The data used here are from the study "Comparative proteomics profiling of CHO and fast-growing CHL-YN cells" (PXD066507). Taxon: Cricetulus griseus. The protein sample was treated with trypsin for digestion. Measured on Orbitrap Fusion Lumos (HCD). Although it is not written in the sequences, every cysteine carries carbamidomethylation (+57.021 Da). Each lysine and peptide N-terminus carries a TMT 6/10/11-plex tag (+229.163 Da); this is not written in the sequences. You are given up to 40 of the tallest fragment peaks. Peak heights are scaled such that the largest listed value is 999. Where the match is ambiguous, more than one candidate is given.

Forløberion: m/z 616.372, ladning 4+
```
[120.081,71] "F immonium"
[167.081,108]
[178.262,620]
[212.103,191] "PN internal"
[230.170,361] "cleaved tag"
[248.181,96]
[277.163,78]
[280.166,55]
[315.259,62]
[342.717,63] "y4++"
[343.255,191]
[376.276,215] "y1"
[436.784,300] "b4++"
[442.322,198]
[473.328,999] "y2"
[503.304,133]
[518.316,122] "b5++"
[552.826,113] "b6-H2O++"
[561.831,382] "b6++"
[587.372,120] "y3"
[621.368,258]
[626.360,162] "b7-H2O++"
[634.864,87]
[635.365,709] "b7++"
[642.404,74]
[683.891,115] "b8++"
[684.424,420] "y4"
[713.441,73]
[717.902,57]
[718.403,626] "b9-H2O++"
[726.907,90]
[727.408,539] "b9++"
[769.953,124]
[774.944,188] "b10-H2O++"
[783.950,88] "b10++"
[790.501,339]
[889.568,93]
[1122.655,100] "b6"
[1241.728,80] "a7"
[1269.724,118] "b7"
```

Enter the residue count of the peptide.
Peptide length = 16 residues.

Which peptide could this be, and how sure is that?
KGIDYSFPSLVLPNPK
P(correct): 0.99

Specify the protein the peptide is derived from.
MKI67 FHA domain-interacting nucleolar phosphoprotein (Nifk, G3H134), residues 179 to 194.

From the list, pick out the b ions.
b4, b5, b6, b7, b8, b9 and b10.